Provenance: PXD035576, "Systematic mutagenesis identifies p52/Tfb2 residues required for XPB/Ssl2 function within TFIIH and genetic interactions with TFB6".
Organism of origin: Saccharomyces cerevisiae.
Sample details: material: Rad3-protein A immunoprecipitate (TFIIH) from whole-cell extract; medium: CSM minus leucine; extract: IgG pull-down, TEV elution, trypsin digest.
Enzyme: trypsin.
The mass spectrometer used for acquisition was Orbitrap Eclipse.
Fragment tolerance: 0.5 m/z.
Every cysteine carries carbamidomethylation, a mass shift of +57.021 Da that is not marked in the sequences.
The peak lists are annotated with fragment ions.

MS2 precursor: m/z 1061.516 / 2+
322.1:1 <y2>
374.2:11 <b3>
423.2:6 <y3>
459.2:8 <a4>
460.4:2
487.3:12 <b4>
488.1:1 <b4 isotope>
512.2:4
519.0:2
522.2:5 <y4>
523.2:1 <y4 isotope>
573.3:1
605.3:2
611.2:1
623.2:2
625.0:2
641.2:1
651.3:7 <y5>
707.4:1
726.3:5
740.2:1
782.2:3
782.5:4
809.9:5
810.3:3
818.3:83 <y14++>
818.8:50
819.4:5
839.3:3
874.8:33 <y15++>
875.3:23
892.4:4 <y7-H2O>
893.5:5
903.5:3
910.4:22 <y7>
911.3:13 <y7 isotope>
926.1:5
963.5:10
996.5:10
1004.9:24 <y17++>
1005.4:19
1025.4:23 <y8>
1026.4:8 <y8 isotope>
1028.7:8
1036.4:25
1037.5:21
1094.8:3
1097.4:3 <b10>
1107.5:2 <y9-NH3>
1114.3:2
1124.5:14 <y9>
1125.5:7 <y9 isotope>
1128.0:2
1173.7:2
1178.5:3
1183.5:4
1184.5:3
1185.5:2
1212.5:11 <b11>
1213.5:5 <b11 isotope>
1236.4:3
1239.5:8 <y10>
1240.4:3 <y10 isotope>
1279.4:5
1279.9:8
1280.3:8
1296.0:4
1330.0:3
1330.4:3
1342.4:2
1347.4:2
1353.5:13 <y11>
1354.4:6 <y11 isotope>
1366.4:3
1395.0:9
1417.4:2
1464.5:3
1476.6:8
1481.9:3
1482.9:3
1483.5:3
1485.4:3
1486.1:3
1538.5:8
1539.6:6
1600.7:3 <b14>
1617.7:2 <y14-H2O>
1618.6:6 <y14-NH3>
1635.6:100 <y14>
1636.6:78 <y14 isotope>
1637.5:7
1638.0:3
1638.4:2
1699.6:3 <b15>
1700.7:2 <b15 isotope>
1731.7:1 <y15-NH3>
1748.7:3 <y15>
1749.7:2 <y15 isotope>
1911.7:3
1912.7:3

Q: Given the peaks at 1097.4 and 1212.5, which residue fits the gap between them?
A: Taking the difference yields 115.1, in agreement with aspartate (D), residue mass 115.0.

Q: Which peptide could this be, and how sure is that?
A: IPYLPGQNDVDQMEVTFR (0.99)

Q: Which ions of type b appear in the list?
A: b3, b4, b10, b11, b14 and b15.

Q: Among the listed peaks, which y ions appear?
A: y2, y3, y4, y5, y7, y8, y9, y10, y11, y14, y15 and y17.